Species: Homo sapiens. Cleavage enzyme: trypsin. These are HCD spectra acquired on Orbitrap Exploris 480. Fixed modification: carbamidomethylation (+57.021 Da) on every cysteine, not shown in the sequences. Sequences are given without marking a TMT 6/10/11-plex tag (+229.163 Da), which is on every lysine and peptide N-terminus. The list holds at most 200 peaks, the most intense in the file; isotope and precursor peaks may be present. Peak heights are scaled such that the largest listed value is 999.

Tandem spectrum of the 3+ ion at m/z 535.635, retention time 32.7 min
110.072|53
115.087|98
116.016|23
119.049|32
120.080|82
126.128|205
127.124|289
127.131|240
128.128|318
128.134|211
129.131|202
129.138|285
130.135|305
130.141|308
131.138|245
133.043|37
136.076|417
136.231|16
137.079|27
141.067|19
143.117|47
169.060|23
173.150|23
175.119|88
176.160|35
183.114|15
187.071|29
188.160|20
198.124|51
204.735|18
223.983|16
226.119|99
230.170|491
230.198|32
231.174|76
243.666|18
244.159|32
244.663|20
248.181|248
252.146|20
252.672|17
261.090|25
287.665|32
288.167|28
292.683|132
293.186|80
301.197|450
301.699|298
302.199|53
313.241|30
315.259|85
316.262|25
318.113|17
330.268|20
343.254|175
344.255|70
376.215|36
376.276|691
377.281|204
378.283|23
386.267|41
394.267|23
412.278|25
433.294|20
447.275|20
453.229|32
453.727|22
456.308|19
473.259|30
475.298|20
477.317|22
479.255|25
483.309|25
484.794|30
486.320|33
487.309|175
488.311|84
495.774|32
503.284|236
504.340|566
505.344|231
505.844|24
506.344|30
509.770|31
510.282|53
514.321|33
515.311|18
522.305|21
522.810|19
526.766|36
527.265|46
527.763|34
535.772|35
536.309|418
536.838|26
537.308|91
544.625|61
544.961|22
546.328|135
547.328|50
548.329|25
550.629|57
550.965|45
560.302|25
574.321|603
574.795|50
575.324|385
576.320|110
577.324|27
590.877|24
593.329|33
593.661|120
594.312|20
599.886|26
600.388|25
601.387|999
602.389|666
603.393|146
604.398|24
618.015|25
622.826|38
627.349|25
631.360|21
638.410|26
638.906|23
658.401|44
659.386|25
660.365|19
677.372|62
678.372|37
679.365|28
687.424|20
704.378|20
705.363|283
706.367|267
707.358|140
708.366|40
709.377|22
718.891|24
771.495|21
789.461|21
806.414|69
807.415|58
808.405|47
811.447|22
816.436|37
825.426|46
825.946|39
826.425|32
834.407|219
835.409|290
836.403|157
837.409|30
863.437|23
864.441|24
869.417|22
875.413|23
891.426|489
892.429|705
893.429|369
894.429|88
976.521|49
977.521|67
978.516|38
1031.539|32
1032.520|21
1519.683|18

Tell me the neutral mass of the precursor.
The calculation (m/z − 1.00728) × 3 returns 1603.883 Da.

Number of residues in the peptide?
Residues: 10.

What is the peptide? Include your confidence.
* ICAMEGLPQK (prob. 0.99)

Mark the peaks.
ion	m/z
reporter	126.128
reporter	127.124
reporter	127.131
reporter	128.128
reporter	128.134
reporter	129.131
reporter	129.138
reporter	130.135
reporter	130.141
reporter	131.138
immonium C(cam)	133.043
internal EG-H2O	169.060
internal EG	187.071
internal PQ-CO	198.124
internal PQ	226.119
cleaved tag	230.170
cleaved tag iso1	231.174
y2-NH3²⁺	244.159
y2-NH3²⁺ iso1	244.663
y2²⁺	252.672
internal ME	261.090
y3-NH3²⁺	292.683
y3-NH3²⁺ iso1	293.186
y3²⁺	301.197
y3²⁺ iso1	301.699
y3²⁺ iso2	302.199
a1	315.259
a1 iso1	316.262
internal MEG	318.113
b1	343.254
b1 iso1	344.255
y1	376.276
y1 iso1	377.281
y1 iso2	378.283
y2-H2O	486.320
y2-NH3	487.309
y2-NH3 iso1	488.311
b2	503.284
y2	504.340
y2 iso1	505.344
y2 iso2	506.344
a3	546.328
a3 iso1	547.328
a3 iso2	548.329
b3	574.321
b3 iso1	575.324
y3	601.387
y3 iso1	602.389
y3 iso2	603.393
y3 iso3	604.398
y9-H2O²⁺	622.826
a4	677.372
a4 iso1	678.372
b4	705.363
y5	771.495
a5	806.414
a5 iso1	807.415
b5	834.407
a6	863.437
a6 iso1	864.441
b6	891.426

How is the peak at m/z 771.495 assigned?
m/z 771.495 is due to y5, that is, the last 5 residues (GLPQK), charge 1+.

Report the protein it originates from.
Afamin (AFM, P43652), residues 98 to 107.

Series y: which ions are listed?
y1, y2, y3 and y5.